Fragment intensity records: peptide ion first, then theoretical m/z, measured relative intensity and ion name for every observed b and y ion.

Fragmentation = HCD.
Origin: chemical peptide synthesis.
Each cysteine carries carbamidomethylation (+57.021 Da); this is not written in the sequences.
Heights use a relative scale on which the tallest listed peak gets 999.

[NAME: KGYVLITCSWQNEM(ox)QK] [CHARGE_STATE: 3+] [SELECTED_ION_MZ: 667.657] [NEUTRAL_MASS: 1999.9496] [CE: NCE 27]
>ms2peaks
147.113 = 150 y1; 186.124 = 30 b2; 275.171 = 80 y2; 333.150 = 30 y5++
337.715 = 70 b6++; 349.187 = 30 b3; 388.239 = 130 b7++; 397.179 = 100 y6++
422.207 = 200 y3; 448.255 = 200 b4; 468.255 = 10 b8++; 490.219 = 130 y7++
511.771 = 20 b9++; 533.735 = 30 y8++; 551.249 = 230 y4; 561.340 = 490 b5
604.810 = 10 b10++; 613.750 = 50 y9++; 664.274 = 100 y10++; 665.292 = 999 y5
674.424 = 779 b6; 720.816 = 20 y11++; 725.861 = 40 b12++; 775.471 = 270 b7
790.382 = 50 b13++; 793.351 = 709 y6; 935.502 = 210 b8; 979.430 = 300 y7
1022.534 = 509 b9; 1066.462 = 260 y8; 1208.613 = 110 b10; 1226.493 = 70 y9
1327.541 = 30 y10; 1336.672 = 30 b11

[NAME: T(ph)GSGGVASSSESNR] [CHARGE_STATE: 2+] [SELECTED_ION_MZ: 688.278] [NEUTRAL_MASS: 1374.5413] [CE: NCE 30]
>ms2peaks
175.119 = 40 y1; 239.043 = 40 b2; 289.162 = 30 y2; 326.075 = 40 b3
376.194 = 90 y3; 440.118 = 30 b5; 505.237 = 60 y4; 525.744 = 20 y11++
569.260 = 20 y12++; 592.269 = 160 y5; 679.301 = 320 y6; 766.333 = 649 y7
837.370 = 999 y8; 936.438 = 250 y9; 993.460 = 170 y10; 1050.481 = 370 y11
1194.535 = 50 y13

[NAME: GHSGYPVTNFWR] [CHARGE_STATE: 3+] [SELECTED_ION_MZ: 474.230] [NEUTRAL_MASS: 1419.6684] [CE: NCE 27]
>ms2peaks
175.119 = 90 y1; 195.088 = 110 b2; 254.637 = 20 y3++; 282.120 = 30 b3
300.132 = 669 b6++; 339.141 = 30 b4; 349.666 = 20 b7++; 361.198 = 120 y2
362.182 = 30 y5++; 400.190 = 20 b8++; 460.243 = 30 y7++; 502.204 = 809 b5
508.267 = 190 y3; 599.257 = 70 b6; 622.310 = 370 y4; 698.326 = 160 b7
723.357 = 999 y5; 822.426 = 70 y6; 913.416 = 20 b9

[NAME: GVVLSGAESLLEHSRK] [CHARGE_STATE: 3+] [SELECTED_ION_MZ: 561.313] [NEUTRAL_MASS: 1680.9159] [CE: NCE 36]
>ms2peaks
147.113 = 60 y1; 157.097 = 330 b2; 256.166 = 420 b3; 303.214 = 50 y2
369.250 = 20 b4; 385.219 = 20 y6++; 390.246 = 140 y3; 441.761 = 40 y7++
485.277 = 140 y8++; 527.305 = 370 y4; 549.799 = 120 y9++; 585.317 = 110 y10++
613.828 = 330 y11++; 656.347 = 480 y5; 657.344 = 999 y12++; 713.886 = 380 y13++
763.420 = 190 y14++; 769.432 = 490 y6; 882.516 = 190 y7; 969.548 = 350 y8
1098.590 = 170 y9; 1169.627 = 40 y10; 1226.649 = 90 y11; 1313.681 = 100 y12

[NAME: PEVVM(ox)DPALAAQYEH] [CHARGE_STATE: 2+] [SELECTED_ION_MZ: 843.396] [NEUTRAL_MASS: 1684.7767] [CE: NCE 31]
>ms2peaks
156.077 = 869 y1; 227.103 = 999 b2; 285.119 = 160 y2; 326.171 = 909 b3
425.239 = 220 b4; 448.183 = 210 y3; 500.248 = 30 y9++; 572.275 = 110 b5
576.241 = 130 y4; 647.278 = 230 y5; 687.302 = 330 b6; 718.315 = 190 y6
831.400 = 110 y7; 855.392 = 80 b8; 902.437 = 60 y8; 968.476 = 80 b9
999.489 = 659 y9; 1039.513 = 50 b10; 1110.550 = 30 b11; 1114.516 = 180 y10
1238.609 = 30 b12; 1261.552 = 140 y11; 1360.620 = 90 y12

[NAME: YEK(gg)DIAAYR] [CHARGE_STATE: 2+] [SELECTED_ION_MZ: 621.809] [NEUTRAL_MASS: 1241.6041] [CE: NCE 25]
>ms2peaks
175.119 = 150 y1; 293.113 = 320 b2; 338.182 = 200 y2; 409.219 = 270 y3
475.756 = 919 y7++; 480.257 = 599 y4; 535.251 = 380 b3; 540.278 = 300 y8++
650.278 = 130 b4; 708.367 = 999 y6; 763.362 = 210 b5; 834.399 = 110 b6
905.436 = 80 b7; 950.505 = 999 y7; 1068.500 = 80 b8; 1079.548 = 140 y8

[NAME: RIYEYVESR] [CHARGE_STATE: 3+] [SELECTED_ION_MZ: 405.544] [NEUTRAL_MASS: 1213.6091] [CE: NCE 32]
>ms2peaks
175.119 = 470 y1; 262.151 = 500 y2; 270.192 = 190 b2; 391.194 = 749 y3
433.256 = 320 b3; 490.262 = 480 y4; 562.298 = 999 b4; 653.325 = 140 y5
725.362 = 300 b5

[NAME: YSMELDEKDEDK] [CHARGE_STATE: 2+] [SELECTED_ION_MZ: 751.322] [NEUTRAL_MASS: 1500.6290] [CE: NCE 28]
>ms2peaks
147.113 = 190 y1; 251.103 = 400 b2; 262.140 = 410 y2; 382.143 = 80 b3
391.182 = 200 y3; 496.233 = 70 y8++; 506.209 = 220 y4; 511.186 = 280 b4
560.754 = 140 y9++; 624.270 = 90 b5; 626.274 = 999 y10++; 634.304 = 230 y5
669.790 = 899 y11++; 678.269 = 30 b11++; 739.297 = 110 b6; 763.347 = 380 y6
868.339 = 40 b7; 878.374 = 709 y7; 991.458 = 799 y8; 996.434 = 20 b8
1111.461 = 180 b9; 1120.500 = 569 y9; 1240.504 = 230 b10; 1251.541 = 370 y10
1338.573 = 170 y11; 1355.531 = 180 b11

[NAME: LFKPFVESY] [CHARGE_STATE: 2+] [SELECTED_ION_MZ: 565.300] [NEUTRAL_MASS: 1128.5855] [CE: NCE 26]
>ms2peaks
182.081 = 959 y1; 261.160 = 240 b2; 269.113 = 999 y2; 366.726 = 20 b6++
389.255 = 40 b3; 398.156 = 70 y3; 431.247 = 110 b7++; 474.763 = 150 b8++
497.224 = 30 y4; 633.376 = 70 b5; 732.444 = 310 b6; 741.345 = 360 y6
861.487 = 689 b7; 869.440 = 699 y7; 948.519 = 390 b8; 1016.509 = 250 y8